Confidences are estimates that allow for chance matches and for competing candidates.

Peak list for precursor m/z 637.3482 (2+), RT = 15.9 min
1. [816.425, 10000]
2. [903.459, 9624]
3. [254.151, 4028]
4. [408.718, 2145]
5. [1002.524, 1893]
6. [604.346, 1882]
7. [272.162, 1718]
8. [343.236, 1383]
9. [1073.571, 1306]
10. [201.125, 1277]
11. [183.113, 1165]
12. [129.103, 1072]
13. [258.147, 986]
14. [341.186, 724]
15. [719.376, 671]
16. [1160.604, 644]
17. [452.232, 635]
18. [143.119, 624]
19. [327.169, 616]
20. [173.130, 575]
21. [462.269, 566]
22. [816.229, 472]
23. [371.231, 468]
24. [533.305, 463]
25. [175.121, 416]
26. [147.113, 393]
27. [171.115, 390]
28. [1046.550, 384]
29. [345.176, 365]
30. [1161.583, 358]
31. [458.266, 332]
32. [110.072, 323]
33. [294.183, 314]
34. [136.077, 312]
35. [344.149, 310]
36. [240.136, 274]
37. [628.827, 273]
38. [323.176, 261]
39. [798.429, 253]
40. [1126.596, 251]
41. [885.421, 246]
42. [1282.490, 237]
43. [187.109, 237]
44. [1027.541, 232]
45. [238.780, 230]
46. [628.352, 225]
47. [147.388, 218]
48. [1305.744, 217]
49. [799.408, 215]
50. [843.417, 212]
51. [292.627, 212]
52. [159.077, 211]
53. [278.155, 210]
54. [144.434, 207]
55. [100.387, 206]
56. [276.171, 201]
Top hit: LSAVSPDAASVTR, confident, 99%
Modifications: none | Formula: C53H92N16O20 | Mass error: +11.3 ppm | Backbone bonds with an ion: 11 of 12 | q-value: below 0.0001 | Observed mass: 1272.682 Da | Order taken from the database: S10-V11
Peak labels: {"y1 +R": 175.121, "y2 +T": 276.171, "y4 +SV": 462.269, "y5 +A": 533.305, "y6 +A": 604.346, "y7 +D": 719.376, "y8 +P": 816.425, "y8(2+)": 408.718, "y9 +S": 903.459, "y9(2+)": 452.232, "y10 +V": 1002.524, "y11 +A": 1073.571, "y12 +S": 1160.604, "b2 +LS": 201.125, "b3 +A": 272.162, "b4 +V": 371.231, "b5 +S": 458.266, "y8-H2O": 798.429, "y8-NH3": 799.408, "b2-H2O": 183.113, "b3-H2O": 254.151, "a2": 173.130, "a4": 343.236, "precursor-H2O(2+)": 628.352, "precursor-NH3(2+)": 628.827, "internal-AV-CO": 143.119, "internal-SA": 159.077, "internal-AV": 171.115, "internal-VS": 187.109, "internal-SAV-H2O": 240.136, "internal-SAV": 258.147, "internal-SAVS": 345.176}

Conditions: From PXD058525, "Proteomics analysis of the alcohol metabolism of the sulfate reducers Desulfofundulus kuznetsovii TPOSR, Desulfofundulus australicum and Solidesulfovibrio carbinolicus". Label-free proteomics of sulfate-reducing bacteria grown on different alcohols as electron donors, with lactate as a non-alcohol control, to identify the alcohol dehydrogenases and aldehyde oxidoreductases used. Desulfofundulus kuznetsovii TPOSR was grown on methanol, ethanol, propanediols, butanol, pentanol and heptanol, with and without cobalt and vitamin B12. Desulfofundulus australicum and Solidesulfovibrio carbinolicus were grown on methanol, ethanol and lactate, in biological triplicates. The proteins underwent trypsin digestion. For these measurements the instrument was Orbitrap Exploris 480 and fragmentation was done by HCD.